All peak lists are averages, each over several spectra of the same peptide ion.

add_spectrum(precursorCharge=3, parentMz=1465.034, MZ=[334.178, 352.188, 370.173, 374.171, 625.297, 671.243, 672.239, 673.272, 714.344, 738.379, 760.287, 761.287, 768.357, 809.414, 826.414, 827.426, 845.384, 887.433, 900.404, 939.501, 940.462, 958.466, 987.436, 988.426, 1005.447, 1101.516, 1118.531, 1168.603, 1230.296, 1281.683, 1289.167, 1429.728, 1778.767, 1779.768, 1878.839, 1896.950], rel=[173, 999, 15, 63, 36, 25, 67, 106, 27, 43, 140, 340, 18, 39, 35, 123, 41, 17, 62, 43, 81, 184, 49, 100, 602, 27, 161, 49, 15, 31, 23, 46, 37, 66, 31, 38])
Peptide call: LGEGSGAALAMPIIEAAC[Carbamidomethyl]AIYN[Deamidated]NMGELAASN[Deamidated]IVLPGNTTSDLNS (very low, 20%) or LGEGSGAALAMPIIEAAC[Carbamidomethyl]AIYNN[Deamidated]MGELAASN[Deamidated]IVLPGNTTSDLNS (very low, 20%) or LGEGSGAALAMPIIEAAC[Carbamidomethyl]AIYN[Deamidated]N[Deamidated]MGELAASNIVLPGNTTSDLNS (very low, 20%)
The fragments leave the site open.
Fragment annotation (first sequence):
370.173	int. PGNT
374.171	int. GNTT
625.297	b8-H2O
738.379	b9-H2O
809.414	b10-H2O
827.426	b10
940.462	b11-H2O
958.466	b11
987.436	y10-H2O
988.426	y10-NH3
1005.447	y10
1118.531	y11
1168.603	b13
1281.683	b14
1896.950	b20

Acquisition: Species of origin: Escherichia coli. Frag. method: HCD.